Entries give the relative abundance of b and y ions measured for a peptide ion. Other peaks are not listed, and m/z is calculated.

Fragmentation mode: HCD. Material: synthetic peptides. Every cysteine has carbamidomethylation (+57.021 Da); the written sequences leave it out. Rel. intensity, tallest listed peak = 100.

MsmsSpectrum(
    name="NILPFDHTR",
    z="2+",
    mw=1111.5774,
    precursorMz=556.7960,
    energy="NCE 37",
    ms2=[(175.119,10,"y(1)"),(228.134,56,"b(2)"),(276.167,4,"y(2)"),(338.164,2,"y(5)(2+)"),(341.218,10,"b(3)"),(386.690,32,"y(6)(2+)"),(413.226,47,"y(3)"),(443.233,3,"y(7)(2+)"),(528.253,11,"y(4)"),(675.321,16,"y(5)"),(772.374,100,"y(6)"),(885.458,26,"y(7)")]
)

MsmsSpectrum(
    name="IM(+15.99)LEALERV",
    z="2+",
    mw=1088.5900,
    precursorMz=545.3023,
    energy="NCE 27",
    ms2=[(118.086,1,"y(1)"),(261.127,36,"b(2)"),(274.187,3,"y(2)"),(374.211,10,"b(3)"),(403.230,5,"y(3)"),(415.243,1,"y(7)(2+)"),(486.763,5,"b(8)(2+)"),(488.760,16,"y(8)(2+)"),(503.253,5,"b(4)"),(516.314,8,"y(4)"),(574.291,2,"b(5)"),(587.351,22,"y(5)"),(687.375,1,"b(6)"),(716.394,33,"y(6)"),(816.417,1,"b(7)"),(829.478,100,"y(7)"),(976.513,13,"y(8)")]
)

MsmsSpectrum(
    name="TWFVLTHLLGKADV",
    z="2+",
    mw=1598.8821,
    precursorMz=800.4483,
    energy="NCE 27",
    ms2=[(288.134,96,"b(2)"),(432.245,15,"y(4)"),(435.203,58,"b(3)"),(489.267,58,"y(5)"),(534.271,26,"b(4)"),(583.351,9,"y(11)(2+)"),(602.351,25,"y(6)"),(647.355,10,"b(5)"),(648.877,14,"b(11)(2+)"),(656.885,41,"y(12)(2+)"),(684.395,66,"b(12)(2+)"),(715.435,18,"y(7)"),(741.909,100,"b(13)(2+)"),(749.924,13,"y(13)(2+)"),(852.494,28,"y(8)"),(885.462,19,"b(7)"),(953.541,32,"y(9)"),(998.546,33,"b(8)"),(1066.625,48,"y(10)"),(1111.630,57,"b(9)"),(1165.694,33,"y(11)"),(1168.651,15,"b(10)"),(1312.762,38,"y(12)")]
)

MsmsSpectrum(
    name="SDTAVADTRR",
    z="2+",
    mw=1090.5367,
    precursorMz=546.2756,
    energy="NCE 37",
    ms2=[(175.119,47,"y(1)"),(203.066,20,"b(2)"),(304.114,25,"b(3)"),(359.204,14,"y(6)(2+)"),(375.151,24,"b(4)"),(394.722,18,"y(7)(2+)"),(432.268,16,"y(3)"),(445.246,100,"y(8)(2+)"),(618.332,18,"y(5)"),(717.400,8,"y(6)"),(788.437,8,"y(7)")]
)

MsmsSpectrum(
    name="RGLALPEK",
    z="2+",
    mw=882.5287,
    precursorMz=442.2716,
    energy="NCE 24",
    ms2=[(147.113,33,"y(1)"),(256.171,1,"b(5)(2+)"),(276.155,3,"y(2)"),(304.698,6,"b(6)(2+)"),(327.214,1,"b(3)"),(369.219,1,"b(7)(2+)"),(373.208,45,"y(3)"),(398.251,8,"b(4)"),(486.292,2,"y(4)"),(511.335,100,"b(5)"),(557.329,1,"y(5)"),(608.388,2,"b(6)"),(670.413,1,"y(6)"),(727.435,2,"y(7)"),(737.430,62,"b(7)")]
)

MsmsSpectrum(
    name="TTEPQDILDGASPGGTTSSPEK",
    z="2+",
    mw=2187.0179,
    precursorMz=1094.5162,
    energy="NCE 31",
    ms2=[(147.113,5,"y(1)"),(203.103,4,"b(2)"),(276.155,2,"y(2)"),(332.145,3,"b(3)"),(373.208,29,"y(3)"),(460.240,15,"y(4)"),(524.251,1,"y(11)(2+)"),(547.272,12,"y(5)"),(557.257,3,"b(5)"),(648.320,12,"y(6)"),(672.284,9,"b(6)"),(749.368,9,"y(7)"),(785.368,11,"b(7)"),(806.389,7,"y(8)"),(863.411,9,"y(9)"),(880.421,5,"y(18)(2+)"),(898.452,5,"b(8)"),(928.947,27,"y(19)(2+)"),(960.463,100,"y(10)"),(993.469,1,"y(20)(2+)"),(1013.479,3,"b(9)"),(1047.495,53,"y(11)"),(1118.532,13,"y(12)"),(1141.537,2,"b(11)"),(1175.554,55,"y(13)"),(1228.569,3,"b(12)"),(1290.581,49,"y(14)"),(1403.665,51,"y(15)"),(1516.749,10,"y(16)"),(1631.776,12,"y(17)"),(1759.834,1,"y(18)"),(1856.887,4,"y(19)")]
)

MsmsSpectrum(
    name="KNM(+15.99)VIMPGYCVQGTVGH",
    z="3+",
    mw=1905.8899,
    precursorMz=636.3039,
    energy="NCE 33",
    ms2=[(156.077,100,"y(1)"),(213.098,28,"y(2)"),(312.167,9,"y(3)"),(349.185,1,"y(7)(2+)"),(367.190,1,"b(6)(2+)"),(390.181,2,"b(3)"),(413.214,4,"y(4)"),(444.228,2,"b(8)(2+)"),(470.236,17,"y(5)"),(489.249,6,"b(4)"),(587.769,6,"y(11)(2+)"),(598.294,7,"y(6)"),(602.333,12,"b(5)"),(697.363,9,"y(7)"),(733.374,17,"b(6)"),(857.393,6,"y(8)"),(887.448,9,"b(8)"),(1050.511,3,"b(9)"),(1077.478,1,"y(10)"),(1174.531,2,"y(11)")]
)

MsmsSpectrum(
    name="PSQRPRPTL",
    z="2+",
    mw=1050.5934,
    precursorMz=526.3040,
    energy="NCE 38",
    ms2=[(132.102,14,"y(1)"),(185.092,19,"b(2)"),(233.150,12,"y(2)"),(330.202,25,"y(3)"),(361.706,46,"b(6)(2+)"),(434.262,15,"y(7)(2+)"),(460.757,35,"b(8)(2+)"),(469.252,33,"b(4)"),(583.356,100,"y(5)")]
)

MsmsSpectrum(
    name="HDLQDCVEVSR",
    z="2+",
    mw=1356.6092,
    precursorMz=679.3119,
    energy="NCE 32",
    ms2=[(175.119,11,"y(1)"),(253.093,100,"b(2)"),(262.151,10,"y(2)"),(361.219,14,"y(3)"),(366.177,18,"b(3)"),(490.262,10,"y(4)"),(494.236,11,"b(4)"),(589.330,6,"y(5)"),(609.263,14,"b(5)"),(749.361,40,"y(6)"),(769.293,4,"b(6)"),(864.388,40,"y(7)"),(868.362,4,"b(7)"),(992.447,51,"y(8)"),(997.404,9,"b(8)"),(1096.473,4,"b(9)"),(1105.531,95,"y(9)"),(1183.505,2,"b(10)"),(1220.558,90,"y(10)")]
)

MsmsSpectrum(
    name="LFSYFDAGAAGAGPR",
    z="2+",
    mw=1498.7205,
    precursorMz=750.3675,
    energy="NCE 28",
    ms2=[(175.119,43,"y(1)"),(261.160,100,"b(2)"),(272.172,13,"y(2)"),(329.193,25,"y(3)"),(348.192,52,"b(3)"),(457.252,30,"y(5)"),(511.255,12,"b(4)"),(528.289,36,"y(6)"),(599.326,16,"y(7)"),(656.347,91,"y(8)"),(658.324,30,"b(5)"),(727.385,74,"y(9)"),(842.411,82,"y(10)"),(989.480,64,"y(11)"),(1239.575,24,"y(13)")]
)

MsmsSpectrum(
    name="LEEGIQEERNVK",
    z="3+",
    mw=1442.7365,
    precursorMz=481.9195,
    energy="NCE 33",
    ms2=[(147.113,100,"y(1)"),(243.134,45,"b(2)"),(536.791,57,"y(9)(2+)"),(601.312,91,"y(10)(2+)"),(665.833,73,"y(11)(2+)"),(774.410,25,"y(6)"),(902.469,37,"y(7)")]
)

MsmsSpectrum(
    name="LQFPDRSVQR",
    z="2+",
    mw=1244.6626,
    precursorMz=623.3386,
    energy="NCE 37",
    ms2=[(175.119,100,"y(1)"),(242.150,63,"b(2)"),(303.178,9,"y(2)"),(323.193,25,"y(5)(2+)"),(402.246,7,"y(3)"),(429.233,9,"y(7)(2+)"),(489.278,12,"y(4)"),(502.767,12,"y(8)(2+)"),(645.379,9,"y(5)"),(1071.558,13,"b(9)")]
)

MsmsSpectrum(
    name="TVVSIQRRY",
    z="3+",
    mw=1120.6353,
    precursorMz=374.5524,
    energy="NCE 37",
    ms2=[(182.081,2,"y(1)"),(201.123,27,"b(2)"),(311.675,2,"y(4)(2+)"),(338.182,10,"y(2)"),(368.217,5,"y(5)(2+)"),(411.733,34,"y(6)(2+)"),(461.267,100,"y(7)(2+)"),(510.801,18,"y(8)(2+)"),(622.342,3,"y(4)"),(735.426,2,"y(5)"),(822.458,7,"y(6)")]
)

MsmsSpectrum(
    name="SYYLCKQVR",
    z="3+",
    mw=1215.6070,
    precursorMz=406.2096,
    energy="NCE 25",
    ms2=[(175.119,3,"y(1)"),(251.103,7,"b(2)"),(265.674,1,"y(4)(2+)"),(274.187,2,"y(2)"),(345.689,14,"y(5)(2+)"),(402.231,19,"y(6)(2+)"),(414.166,1,"b(3)"),(483.763,100,"y(7)(2+)"),(527.250,1,"b(4)"),(530.341,9,"y(4)"),(565.295,15,"y(8)(2+)"),(690.372,22,"y(5)"),(803.456,4,"y(6)"),(966.519,1,"y(7)")]
)